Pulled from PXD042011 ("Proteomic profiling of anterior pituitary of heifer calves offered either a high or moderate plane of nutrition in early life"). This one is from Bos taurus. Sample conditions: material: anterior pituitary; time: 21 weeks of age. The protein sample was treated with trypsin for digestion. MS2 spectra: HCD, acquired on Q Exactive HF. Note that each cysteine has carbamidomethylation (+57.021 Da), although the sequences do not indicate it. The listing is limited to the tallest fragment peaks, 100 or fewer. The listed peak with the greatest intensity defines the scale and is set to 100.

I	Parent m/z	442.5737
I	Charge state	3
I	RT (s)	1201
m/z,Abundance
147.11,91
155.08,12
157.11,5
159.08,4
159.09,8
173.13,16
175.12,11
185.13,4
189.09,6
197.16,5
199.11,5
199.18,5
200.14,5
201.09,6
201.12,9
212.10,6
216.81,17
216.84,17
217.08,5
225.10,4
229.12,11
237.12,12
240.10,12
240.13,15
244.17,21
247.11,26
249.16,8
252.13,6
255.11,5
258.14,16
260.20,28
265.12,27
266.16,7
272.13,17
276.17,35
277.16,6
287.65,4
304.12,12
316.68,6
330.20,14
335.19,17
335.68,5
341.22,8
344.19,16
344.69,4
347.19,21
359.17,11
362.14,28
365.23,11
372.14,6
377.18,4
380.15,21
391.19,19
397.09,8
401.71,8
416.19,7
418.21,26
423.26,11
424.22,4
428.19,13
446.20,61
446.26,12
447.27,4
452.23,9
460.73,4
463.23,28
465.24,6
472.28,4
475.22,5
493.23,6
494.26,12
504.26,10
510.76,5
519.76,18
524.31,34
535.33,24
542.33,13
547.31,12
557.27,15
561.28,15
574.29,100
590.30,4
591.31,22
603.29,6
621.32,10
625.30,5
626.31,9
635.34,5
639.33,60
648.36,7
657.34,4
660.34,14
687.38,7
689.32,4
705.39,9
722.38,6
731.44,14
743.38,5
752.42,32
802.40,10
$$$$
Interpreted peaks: 147.11 is y1; 189.09 is int DT-CO; 201.12 is int ID-CO; 217.08 is int DT; 229.12 is int ID; 237.12 is int TY-CO; 247.11 is int TY-H2O; 255.11 is b2-NH3; 260.20 is y2; 265.12 is int TY; 272.13 is b2; 287.65 is b5++; 335.19 is b6-H2O++; 335.68 is b6-NH3++; 344.19 is b6++; 359.17 is b3; 362.14 is int DTY-H2O; 380.15 is int DTY; 401.71 is b7++; 418.21 is a4; 423.26 is y3; 428.19 is b4-H2O; 446.20 is b4; 452.23 is b8++; 493.23 is int IDTY; 524.31 is y4; 557.27 is b5-NH3; 574.29 is b5; 590.30 is b10++; 621.32 is y5-H2O; 639.33 is y5; 687.38 is b6; 752.42 is y6; 802.40 is b7
Possible identities:
1) RDSSKIDTYLK (confidence 99%)
PTMs: none; Molecular formula: C57H96N16O20; Share of listed intensity explained: 53%; Cleavages seen: 9 of 10; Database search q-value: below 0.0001; Residues whose order the peaks leave open: R1-D2